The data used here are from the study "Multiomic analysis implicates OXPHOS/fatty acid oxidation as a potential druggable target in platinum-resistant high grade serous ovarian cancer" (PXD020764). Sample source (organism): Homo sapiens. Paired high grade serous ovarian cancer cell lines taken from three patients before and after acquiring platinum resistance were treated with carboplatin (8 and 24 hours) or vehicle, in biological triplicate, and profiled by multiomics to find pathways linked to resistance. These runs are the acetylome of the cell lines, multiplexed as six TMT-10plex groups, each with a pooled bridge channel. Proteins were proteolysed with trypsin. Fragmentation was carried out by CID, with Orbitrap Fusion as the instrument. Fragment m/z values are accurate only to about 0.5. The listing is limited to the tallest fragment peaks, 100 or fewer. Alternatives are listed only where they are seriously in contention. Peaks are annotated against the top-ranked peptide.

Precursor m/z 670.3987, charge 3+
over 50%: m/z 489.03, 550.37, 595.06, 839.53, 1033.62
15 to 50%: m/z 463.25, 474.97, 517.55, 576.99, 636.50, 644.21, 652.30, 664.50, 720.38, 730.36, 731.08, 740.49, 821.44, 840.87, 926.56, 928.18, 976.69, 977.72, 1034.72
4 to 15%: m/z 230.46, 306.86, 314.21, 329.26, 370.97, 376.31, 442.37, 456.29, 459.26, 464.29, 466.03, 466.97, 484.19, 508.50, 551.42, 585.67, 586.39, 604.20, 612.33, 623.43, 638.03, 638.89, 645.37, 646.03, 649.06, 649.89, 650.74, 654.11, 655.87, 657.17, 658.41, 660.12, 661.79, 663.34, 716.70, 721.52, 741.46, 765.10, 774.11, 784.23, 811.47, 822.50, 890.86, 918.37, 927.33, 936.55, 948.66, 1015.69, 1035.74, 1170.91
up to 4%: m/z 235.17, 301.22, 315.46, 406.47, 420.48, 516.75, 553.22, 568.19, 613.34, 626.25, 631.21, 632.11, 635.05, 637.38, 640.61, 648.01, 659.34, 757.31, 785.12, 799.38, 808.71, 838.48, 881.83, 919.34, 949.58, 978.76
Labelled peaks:
301.22 → a1
306.86 → b3++
329.26 → b1
370.97 → b4++
376.31 → y1
442.37 → b2
463.25 → y2
464.29 → y2 iso1
489.03 → b6++
508.50 → y8-H2O++
517.55 → y8++
550.37 → y3
551.42 → y3 iso1
576.99 → y9-H2O++
585.67 → y9++ or b8-H2O++
595.06 → b8++
612.33 → b3
613.34 → b3 iso1
636.50 → b9-H2O++
663.34 → y4
664.50 → parent-H2O+++
720.38 → y5
721.52 → y5 iso1
730.36 → b11++
740.49 → b4
741.46 → b4 iso1
774.11 → b12++
821.44 → y6
839.53 → b5
840.87 → y13++
936.55 → y7
976.69 → b6
977.72 → b6 iso1
1033.62 → y8
1034.72 → y8 iso1
Candidate: [TMT6plex]-VLK[Acetyl]QVHPDTGISSK[TMT6plex] (secure)
Chemical formula: C84[13C]8H155N21[15N]2O26
Mass error: +1.0 ppm
Bonds covered: 13 of 13
Measured neutral mass: 2008.174 Da
Order not shown by the fragments: none